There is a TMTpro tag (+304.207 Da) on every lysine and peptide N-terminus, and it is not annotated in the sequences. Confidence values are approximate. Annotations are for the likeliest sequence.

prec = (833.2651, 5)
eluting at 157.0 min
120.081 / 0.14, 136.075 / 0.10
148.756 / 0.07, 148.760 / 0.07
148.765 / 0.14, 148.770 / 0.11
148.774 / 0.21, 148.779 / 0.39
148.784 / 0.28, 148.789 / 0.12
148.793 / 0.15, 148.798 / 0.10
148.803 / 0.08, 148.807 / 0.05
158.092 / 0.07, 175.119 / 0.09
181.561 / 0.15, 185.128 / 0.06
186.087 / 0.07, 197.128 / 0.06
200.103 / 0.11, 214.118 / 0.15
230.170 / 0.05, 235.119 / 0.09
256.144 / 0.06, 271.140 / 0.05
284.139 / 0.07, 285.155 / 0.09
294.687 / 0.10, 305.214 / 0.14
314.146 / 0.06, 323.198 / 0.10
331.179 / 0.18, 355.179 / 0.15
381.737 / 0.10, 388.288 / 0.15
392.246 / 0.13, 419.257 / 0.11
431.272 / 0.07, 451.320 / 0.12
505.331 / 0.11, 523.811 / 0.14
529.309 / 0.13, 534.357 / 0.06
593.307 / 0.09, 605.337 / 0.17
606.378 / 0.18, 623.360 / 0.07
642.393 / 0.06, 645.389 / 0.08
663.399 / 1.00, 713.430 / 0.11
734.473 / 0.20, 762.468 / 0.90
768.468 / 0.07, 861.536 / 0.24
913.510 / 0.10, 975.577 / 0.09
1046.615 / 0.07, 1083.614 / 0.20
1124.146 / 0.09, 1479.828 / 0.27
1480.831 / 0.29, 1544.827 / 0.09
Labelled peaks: 120.081 -> imm. F | 158.092 -> y1-NH3 | 175.119 -> y1 | 271.140 -> internal AQA | 285.155 -> internal VNA | 305.214 -> tag ion | 314.146 -> internal NAQ | 392.246 -> b1 | 505.331 -> b2 | 529.309 -> y5-CH4SO | 593.307 -> y5 | 606.378 -> b3 | 642.393 -> y6-CH4SO | 645.389 -> b4-H2O | 663.399 -> b4 | 713.430 -> y7-CH4SO | 734.473 -> a5 | 762.468 -> b5 | 768.468 -> internal PHTK | 861.536 -> b6 | 913.510 -> y9-CH4SO | 975.577 -> b7 | 1046.615 -> b8 | 1083.614 -> y11-CH4SO | 1479.828 -> y14-CH4SO | 1480.831 -> y14-CH4SO isotope
Suggested sequence: SLTGVVNAQALTSAFSPHTKPWIGLAEALGTLM[Oxidation]R [0.90]
Theoretical neutral mass: 4161.2906 Da | Precursor error: -0.3 ppm | Explained intensity: 53% | Source protein: D-3-phosphoglycerate dehydrogenase (PHGDH, O43175) | Position in protein: 311-344 | Stretches of unproven order: Q9-L29, G30-M33

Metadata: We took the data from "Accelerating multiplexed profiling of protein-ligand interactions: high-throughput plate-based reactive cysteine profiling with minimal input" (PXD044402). Sample from Homo sapiens. Experimental condition: strain: HEK293T; material: cell lysate; extract: DBIA-labelled cysteine peptides, streptavidin enrichment. Proteins were digested with trypsin. How were the spectra acquired? On Orbitrap Eclipse, using HCD.